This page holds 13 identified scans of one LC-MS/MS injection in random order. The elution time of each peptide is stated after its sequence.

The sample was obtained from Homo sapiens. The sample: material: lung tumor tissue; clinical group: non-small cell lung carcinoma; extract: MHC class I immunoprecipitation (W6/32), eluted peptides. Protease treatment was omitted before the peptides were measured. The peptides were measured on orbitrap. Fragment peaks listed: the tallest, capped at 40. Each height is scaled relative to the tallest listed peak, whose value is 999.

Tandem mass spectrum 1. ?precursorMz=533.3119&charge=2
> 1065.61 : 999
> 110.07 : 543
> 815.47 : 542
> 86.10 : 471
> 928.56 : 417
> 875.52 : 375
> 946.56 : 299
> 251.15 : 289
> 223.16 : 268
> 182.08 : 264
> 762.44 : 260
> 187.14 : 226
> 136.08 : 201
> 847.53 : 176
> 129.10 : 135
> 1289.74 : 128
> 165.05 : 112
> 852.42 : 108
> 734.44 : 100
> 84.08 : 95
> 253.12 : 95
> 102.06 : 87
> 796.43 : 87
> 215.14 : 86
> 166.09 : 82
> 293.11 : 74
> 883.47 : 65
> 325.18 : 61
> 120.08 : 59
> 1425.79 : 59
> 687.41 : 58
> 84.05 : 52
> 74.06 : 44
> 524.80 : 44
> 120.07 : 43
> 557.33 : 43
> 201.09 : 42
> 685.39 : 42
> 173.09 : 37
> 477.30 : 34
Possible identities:
1. HLQNRLIAT - very strong
Interpreted peaks:
74.06  imm. T
84.05  imm. Q-NH3
86.10  imm. L/I
102.06  y1-H2O+
110.07  imm. H
120.07  y1+
173.09  y2-H2O+
223.16  a2+
251.15  b2+
325.18  b5++
524.80  p-NH3++
687.41  y6+
734.44  a6+
762.44  b6+
815.47  y7+
847.53  a7+
875.52  b7+
928.56  y8+
946.56  b8+
1065.61  p+
RT (min): 40.1

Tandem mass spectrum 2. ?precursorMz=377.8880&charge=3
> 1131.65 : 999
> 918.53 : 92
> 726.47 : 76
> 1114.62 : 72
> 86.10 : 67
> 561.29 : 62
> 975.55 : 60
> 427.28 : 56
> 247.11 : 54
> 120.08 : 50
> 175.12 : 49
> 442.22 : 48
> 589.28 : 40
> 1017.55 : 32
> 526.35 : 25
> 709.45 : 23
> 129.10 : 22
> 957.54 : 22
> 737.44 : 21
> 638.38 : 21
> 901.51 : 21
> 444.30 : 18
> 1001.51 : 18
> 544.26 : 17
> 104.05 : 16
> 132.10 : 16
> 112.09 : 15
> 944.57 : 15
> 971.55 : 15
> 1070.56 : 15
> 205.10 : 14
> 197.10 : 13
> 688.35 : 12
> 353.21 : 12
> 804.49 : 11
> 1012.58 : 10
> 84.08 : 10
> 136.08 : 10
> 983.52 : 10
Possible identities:
1. GRNNFVIRR - very strong
Interpreted peaks:
86.10  imm. L/I
112.09  imm. R-NH3
120.08  imm. F
175.12  y1+
197.10  b2-NH3+
427.28  y3-NH3+
442.22  b4+
444.30  y3+
526.35  y4-NH3+
561.29  a5+
589.28  b5+
688.35  b6+
804.49  y6+
901.51  y7-NH3+
918.53  y7+
957.54  b8+
1131.65  p+
RT (min): 30.1

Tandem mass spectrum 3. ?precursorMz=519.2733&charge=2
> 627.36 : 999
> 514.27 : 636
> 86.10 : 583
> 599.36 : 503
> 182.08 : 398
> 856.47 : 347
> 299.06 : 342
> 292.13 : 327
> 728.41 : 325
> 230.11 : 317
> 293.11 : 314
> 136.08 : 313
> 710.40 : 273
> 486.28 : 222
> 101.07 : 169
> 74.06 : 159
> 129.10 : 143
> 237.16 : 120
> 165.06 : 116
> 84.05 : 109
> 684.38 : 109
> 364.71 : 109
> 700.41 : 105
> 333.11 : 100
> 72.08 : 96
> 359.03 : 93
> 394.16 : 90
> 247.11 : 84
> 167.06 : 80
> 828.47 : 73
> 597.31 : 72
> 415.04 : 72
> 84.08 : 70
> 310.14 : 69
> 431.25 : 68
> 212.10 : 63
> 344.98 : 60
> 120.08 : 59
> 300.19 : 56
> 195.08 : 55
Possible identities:
1. SRNGVITQY - very strong
Interpreted peaks:
72.08  imm. V
74.06  imm. T
84.05  imm. Q-NH3
86.10  imm. L/I
101.07  imm. Q
136.08  imm. Y
182.08  y1+
212.10  int. TQ-H2O
230.11  int. TQ
292.13  y2-H2O+
293.11  y2-NH3+
310.14  y2+
364.71  b7++
394.16  y3-NH3+
486.28  a5+
514.27  b5+
599.36  a6+
627.36  b6+
700.41  a7+
710.40  b7-H2O+
728.41  b7+
828.47  a8+
856.47  b8+
RT (min): 39.6

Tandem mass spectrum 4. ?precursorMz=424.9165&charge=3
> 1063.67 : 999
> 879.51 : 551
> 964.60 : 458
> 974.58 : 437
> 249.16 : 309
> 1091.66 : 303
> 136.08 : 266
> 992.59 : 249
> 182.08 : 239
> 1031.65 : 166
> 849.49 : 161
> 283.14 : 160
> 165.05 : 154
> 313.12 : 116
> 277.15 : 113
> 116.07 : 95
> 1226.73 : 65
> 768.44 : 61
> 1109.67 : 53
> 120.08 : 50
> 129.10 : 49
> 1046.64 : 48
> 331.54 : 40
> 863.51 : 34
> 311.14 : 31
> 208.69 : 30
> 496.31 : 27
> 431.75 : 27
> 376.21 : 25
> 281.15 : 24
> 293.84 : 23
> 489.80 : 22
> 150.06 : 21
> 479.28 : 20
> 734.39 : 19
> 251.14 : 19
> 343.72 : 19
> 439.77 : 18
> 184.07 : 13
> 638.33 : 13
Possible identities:
1. GRMRHLKIVY - very strong
Interpreted peaks:
136.08  imm. Y
182.08  y1+
251.14  b4++
281.15  y2+
376.21  b6++
431.75  b7-NH3++
638.33  b5+
734.39  b6-NH3+
879.51  b7+
964.60  a8+
974.58  b8-H2O+
992.59  b8+
1063.67  a9+
1091.66  b9+
RT (min): 43.2

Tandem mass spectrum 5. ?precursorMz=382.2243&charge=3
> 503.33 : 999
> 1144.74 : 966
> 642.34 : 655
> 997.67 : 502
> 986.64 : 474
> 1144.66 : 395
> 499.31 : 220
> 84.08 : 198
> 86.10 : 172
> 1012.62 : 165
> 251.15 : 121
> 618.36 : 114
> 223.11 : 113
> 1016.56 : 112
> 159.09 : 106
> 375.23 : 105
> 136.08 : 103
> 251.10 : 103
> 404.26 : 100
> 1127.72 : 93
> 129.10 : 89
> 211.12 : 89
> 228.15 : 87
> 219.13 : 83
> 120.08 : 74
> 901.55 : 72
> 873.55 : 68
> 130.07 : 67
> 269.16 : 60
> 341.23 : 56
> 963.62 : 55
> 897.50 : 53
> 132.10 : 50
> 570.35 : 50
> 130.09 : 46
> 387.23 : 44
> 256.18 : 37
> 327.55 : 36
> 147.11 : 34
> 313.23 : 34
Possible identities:
1. ARIWDVRTK - very strong
Interpreted peaks:
84.08  imm. K-NH3
86.10  imm. L/I
129.10  y1-H2O+
130.09  y1-NH3+
147.11  y1+
159.09  imm. W
211.12  b2-NH3+
228.15  b2+
313.23  a3+
341.23  b3+
387.23  y3-NH3+
404.26  y3+
503.33  y4+
618.36  y5+
642.34  b5+
897.50  b7+
1144.66  p+
RT (min): 41.5

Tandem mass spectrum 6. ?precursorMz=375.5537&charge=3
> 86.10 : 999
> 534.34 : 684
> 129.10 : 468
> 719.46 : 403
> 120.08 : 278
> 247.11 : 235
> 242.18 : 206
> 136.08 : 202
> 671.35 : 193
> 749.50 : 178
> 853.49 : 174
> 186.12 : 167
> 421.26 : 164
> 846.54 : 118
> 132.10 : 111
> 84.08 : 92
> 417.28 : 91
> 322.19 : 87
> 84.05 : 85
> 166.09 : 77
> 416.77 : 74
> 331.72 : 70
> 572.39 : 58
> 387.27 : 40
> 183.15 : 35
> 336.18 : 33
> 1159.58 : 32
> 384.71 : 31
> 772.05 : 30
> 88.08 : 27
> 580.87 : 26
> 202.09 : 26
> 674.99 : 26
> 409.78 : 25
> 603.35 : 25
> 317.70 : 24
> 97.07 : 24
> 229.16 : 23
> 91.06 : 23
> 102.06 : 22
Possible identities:
1. EYLGKLVRF - very strong
Interpreted peaks:
84.05  imm. E-H2O
84.08  imm. K-NH3
86.10  imm. L/I
102.06  a1+
120.08  imm. F
136.08  imm. Y
166.09  y1+
186.12  int. GK
322.19  y2+
331.72  y5++
416.77  y7++
421.26  y3+
534.34  y4+
719.46  y6+
RT (min): 77.6

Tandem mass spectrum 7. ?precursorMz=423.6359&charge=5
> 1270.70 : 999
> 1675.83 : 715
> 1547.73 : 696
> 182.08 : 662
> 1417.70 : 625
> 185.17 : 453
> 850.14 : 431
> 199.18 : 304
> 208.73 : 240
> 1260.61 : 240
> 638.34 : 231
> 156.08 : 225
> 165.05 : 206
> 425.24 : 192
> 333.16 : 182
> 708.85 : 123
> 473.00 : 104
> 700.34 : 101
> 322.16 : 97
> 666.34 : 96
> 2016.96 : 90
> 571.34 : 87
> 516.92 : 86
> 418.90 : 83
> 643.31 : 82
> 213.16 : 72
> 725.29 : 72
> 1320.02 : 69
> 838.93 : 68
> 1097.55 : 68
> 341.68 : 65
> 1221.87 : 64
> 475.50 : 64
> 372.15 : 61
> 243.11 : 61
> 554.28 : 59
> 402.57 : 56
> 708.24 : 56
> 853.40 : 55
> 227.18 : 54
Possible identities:
1. ILVIKMGVAAHKKSHEESH - very strong
Interpreted peaks:
156.08  y1+
199.18  a2+
227.18  b2+
243.11  y2+
372.15  y3+
700.34  y13-NH3++
708.85  y13++
725.29  y6+
1260.61  y11+
1547.73  y14+
1675.83  y15+
RT (min): 39.3

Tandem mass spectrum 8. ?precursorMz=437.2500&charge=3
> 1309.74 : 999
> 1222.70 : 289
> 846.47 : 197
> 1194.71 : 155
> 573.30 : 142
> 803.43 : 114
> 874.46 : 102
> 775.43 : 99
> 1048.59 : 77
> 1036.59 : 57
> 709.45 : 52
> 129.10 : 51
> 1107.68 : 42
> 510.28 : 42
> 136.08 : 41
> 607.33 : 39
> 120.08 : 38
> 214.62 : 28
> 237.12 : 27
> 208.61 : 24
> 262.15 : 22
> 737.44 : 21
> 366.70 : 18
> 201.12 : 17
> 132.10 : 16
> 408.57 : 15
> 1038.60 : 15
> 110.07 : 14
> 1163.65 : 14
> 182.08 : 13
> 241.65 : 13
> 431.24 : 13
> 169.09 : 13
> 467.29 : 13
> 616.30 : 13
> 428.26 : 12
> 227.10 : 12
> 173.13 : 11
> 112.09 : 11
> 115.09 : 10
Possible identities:
1. DRRVPIPVDRS - very strong
Interpreted peaks:
112.09  imm. R-NH3
214.62  b3++
262.15  y2+
431.24  p-H2O+++
467.29  b8++
510.28  b4-NH3+
573.30  y5+
607.33  b5-NH3+
709.45  a6+
737.44  b6+
1038.60  y9+
1048.59  b9+
1194.71  y10+
1309.74  p+
RT (min): 35.6

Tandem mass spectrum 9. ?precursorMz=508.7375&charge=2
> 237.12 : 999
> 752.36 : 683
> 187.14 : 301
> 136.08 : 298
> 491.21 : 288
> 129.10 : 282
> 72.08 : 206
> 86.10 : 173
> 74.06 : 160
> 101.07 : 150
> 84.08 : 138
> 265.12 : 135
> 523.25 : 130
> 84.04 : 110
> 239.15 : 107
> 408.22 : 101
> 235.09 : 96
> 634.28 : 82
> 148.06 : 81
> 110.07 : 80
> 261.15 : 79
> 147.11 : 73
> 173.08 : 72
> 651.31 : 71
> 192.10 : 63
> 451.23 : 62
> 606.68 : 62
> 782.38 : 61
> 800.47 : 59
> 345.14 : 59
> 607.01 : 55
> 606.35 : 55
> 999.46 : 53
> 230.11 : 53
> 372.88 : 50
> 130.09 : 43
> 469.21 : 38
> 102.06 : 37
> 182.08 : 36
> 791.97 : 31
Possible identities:
1. TYTQDFNK - very strong
Interpreted peaks:
74.06  a1+
84.04  imm. Q-NH3
84.08  imm. K-NH3
101.07  imm. Q
129.10  y1-H2O+
130.09  y1-NH3+
136.08  imm. Y
147.11  y1+
230.11  int. TQ
237.12  a2+
261.15  y2+
265.12  b2+
345.14  int. TQD
408.22  y3+
523.25  y4+
634.28  y5-NH3+
651.31  y5+
752.36  y6+
RT (min): 31.1

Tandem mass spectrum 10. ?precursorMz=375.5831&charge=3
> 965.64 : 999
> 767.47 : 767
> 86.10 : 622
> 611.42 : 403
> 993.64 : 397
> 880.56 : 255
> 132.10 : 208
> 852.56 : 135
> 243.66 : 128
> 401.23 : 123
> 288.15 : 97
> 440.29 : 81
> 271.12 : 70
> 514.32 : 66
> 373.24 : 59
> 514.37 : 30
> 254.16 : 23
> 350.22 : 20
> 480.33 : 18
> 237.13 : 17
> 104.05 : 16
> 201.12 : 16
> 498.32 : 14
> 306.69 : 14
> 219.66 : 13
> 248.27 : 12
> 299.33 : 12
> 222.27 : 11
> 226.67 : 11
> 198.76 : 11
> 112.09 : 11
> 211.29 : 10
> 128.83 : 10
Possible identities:
1. MRLLPRLLL - very strong
Interpreted peaks:
86.10  imm. L/I
104.05  imm. M
112.09  imm. R-NH3
132.10  y1+
201.12  b3++
254.16  int. PR
271.12  b2-NH3+
288.15  b2+
373.24  a3+
401.23  b3+
480.33  int. RLLP
514.32  b4+
514.37  y4+
611.42  y5+
767.47  b6+
852.56  a7+
880.56  b7+
965.64  a8+
993.64  b8+
RT (min): 102.9

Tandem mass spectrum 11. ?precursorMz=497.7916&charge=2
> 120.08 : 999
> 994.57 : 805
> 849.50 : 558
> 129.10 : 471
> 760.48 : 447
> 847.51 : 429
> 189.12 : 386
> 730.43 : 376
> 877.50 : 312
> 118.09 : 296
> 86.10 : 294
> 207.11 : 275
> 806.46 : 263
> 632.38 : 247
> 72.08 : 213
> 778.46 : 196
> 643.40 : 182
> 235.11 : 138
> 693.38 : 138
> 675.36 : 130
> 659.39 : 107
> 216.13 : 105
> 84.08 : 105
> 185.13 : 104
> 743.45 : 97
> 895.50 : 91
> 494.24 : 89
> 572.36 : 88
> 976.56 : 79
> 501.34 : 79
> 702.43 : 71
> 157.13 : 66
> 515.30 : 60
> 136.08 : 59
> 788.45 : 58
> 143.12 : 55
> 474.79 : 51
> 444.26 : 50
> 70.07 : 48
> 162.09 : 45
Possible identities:
1. FSKMKALAV - very strong
Interpreted peaks:
72.08  imm. V
84.08  imm. K-NH3
86.10  imm. L/I
118.09  y1+
120.08  imm. F
157.13  int. AL-CO
185.13  int. AL
189.12  y2+
207.11  a2+
216.13  int. SK
235.11  b2+
444.26  int. MKAL
494.24  b4+
501.34  y5+
632.38  y6+
675.36  b6-H2O+
693.38  b6+
743.45  y7-NH3+
760.48  y7+
778.46  a7+
788.45  b7-H2O+
806.46  b7+
847.51  y8+
849.50  a8+
877.50  b8+
994.57  p+
RT (min): 55.6

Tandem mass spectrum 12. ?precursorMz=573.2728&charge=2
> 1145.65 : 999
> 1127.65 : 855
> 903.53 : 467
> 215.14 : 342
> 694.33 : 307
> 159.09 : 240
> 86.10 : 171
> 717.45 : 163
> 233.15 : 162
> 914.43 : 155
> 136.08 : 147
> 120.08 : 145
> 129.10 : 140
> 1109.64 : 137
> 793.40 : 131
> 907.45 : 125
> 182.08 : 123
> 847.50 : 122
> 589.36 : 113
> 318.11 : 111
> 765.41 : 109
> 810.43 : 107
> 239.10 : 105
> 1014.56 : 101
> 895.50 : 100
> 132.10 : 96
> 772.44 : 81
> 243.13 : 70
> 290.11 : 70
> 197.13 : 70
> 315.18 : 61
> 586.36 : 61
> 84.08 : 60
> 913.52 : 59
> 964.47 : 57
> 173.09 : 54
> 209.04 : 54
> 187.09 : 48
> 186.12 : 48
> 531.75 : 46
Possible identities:
1. FRFENVNGY - very strong
Interpreted peaks:
120.08  imm. F
136.08  imm. Y
182.08  y1+
239.10  y2+
694.33  b5+
765.41  a6+
793.40  b6+
907.45  b7+
964.47  b8+
RT (min): 67.9

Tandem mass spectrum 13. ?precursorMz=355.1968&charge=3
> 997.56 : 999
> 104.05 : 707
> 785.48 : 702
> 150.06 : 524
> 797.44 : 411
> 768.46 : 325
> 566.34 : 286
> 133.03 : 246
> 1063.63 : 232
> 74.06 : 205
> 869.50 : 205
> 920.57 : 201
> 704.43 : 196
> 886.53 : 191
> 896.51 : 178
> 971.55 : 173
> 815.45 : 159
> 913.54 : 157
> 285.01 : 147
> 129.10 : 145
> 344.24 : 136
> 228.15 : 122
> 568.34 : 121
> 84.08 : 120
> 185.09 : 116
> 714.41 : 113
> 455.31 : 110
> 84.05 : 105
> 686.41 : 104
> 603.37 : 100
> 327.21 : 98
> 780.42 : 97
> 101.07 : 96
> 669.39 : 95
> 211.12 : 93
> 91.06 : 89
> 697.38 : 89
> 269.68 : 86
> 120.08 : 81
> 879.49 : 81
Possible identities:
1. ARVKMQVTM - strong
Interpreted peaks:
74.06  imm. T
84.05  imm. Q-NH3
84.08  imm. K-NH3
101.07  imm. Q
104.05  imm. M
150.06  y1+
211.12  b2-NH3+
228.15  b2+
327.21  b3+
455.31  b4+
568.34  b5-H2O+
686.41  a6+
697.38  b6-NH3+
714.41  b6+
896.51  b8-H2O+
RT (min): 46.8